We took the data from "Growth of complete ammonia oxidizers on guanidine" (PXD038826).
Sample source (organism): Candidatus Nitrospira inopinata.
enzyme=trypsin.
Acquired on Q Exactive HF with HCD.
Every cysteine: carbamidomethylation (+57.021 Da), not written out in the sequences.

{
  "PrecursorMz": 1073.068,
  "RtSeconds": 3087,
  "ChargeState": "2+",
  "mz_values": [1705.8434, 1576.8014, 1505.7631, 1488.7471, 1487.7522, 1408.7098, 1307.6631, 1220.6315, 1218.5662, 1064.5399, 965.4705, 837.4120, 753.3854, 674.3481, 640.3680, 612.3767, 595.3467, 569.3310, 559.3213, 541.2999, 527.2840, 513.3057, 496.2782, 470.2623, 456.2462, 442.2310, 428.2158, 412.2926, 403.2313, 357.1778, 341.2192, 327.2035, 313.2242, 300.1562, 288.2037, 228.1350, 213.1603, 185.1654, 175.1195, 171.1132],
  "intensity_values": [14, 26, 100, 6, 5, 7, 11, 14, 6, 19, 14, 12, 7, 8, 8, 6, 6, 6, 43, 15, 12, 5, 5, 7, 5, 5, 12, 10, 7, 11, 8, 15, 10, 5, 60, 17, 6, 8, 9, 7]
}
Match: VLGGLEAPTSGVVQYN(deam)GVDLR
Match probability: 99%
Modified residues: deamidation on N16
Formula: C94H153N25O32
Calculated monoisotopic mass: 2144.1113 Da
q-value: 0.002
Species: Candidatus Nitrospira
Peak labels:
* 171.1132 = internal LG
* 175.1195 = y1
* 185.1654 = a2
* 213.1603 = b2
* 228.1350 = internal VQ
* 288.2037 = y2
* 300.1562 = internal GLE
* 327.2035 = b4
* 341.2192 = internal LGGL
* 357.1778 = internal GGLE
* 403.2313 = y3
* 442.2310 = internal PTSGV
* 541.2999 = internal PTSGVV
* 559.3213 = y5
* 569.3310 = b6
* 612.3767 = a7
* 640.3680 = b7
* 674.3481 = y6
* 753.3854 = y14++
* 837.4120 = y7
* 965.4705 = y8
* 1064.5399 = y9
* 1220.6315 = y11
* 1307.6631 = y12
* 1408.7098 = y13
* 1487.7522 = y14-H2O
* 1488.7471 = y14-NH3
* 1505.7631 = y14
* 1576.8014 = y15
* 1705.8434 = y16